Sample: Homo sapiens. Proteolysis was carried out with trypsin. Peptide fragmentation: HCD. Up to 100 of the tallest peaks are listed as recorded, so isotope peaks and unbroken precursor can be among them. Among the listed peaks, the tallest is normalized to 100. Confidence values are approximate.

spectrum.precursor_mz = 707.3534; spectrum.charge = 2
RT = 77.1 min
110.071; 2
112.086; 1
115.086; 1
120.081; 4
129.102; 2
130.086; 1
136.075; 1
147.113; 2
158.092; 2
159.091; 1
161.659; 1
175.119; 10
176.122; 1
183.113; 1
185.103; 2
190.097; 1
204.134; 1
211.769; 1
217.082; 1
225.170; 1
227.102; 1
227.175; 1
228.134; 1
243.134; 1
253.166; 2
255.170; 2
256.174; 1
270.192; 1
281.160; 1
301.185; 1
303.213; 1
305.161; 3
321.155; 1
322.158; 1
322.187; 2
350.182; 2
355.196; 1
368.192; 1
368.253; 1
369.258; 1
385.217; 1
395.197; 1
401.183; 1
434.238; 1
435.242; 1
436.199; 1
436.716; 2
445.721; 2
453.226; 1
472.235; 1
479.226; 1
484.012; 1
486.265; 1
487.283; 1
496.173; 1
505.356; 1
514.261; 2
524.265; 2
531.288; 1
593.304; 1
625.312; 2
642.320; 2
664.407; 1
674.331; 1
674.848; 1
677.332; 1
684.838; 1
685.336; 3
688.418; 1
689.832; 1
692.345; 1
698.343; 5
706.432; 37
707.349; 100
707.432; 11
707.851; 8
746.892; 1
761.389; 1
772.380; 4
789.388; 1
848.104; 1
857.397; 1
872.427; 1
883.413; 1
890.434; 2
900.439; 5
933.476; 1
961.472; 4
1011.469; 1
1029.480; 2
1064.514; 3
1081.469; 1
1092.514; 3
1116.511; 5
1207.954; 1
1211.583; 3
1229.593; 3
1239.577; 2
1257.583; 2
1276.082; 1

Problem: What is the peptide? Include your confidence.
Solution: [Acetyl]-RVSEQFTAMFR [near certain, 99%]

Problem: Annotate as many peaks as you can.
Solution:
707.35	precursor^2+
175.12	y1
707.85	precursor^2+ 13C
900.44	y7
1116.51	y9
698.34	precursor-18^2+
772.38	y6
120.08	immonium F
961.47	b8
1211.58	a10
1092.51	b9
305.16	y2-17
1064.51	a9
1029.48	y8
1239.58	b10
625.31	y5
524.27	y4
514.26	b4
436.72	b7-18^2+
642.32	b5
158.09	y1-17
890.43	b7
322.19	y2
445.72	b7^2+
281.16	b2-17
368.19	b3-17
933.48	a8
486.27	a4
453.23	y3
270.19	a2
883.41	y7-17
436.20	y3-17
789.39	b6
872.43	b7-18
761.39	a6
112.09	immonium R-17
176.12	y1 13C
1011.47	y8-18
395.20	b6^2+
472.24	b8-18^2+
217.08	int. SE
385.22	b3

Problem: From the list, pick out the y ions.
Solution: y1, y2, y3, y4, y5, y6, y7, y8 and y9.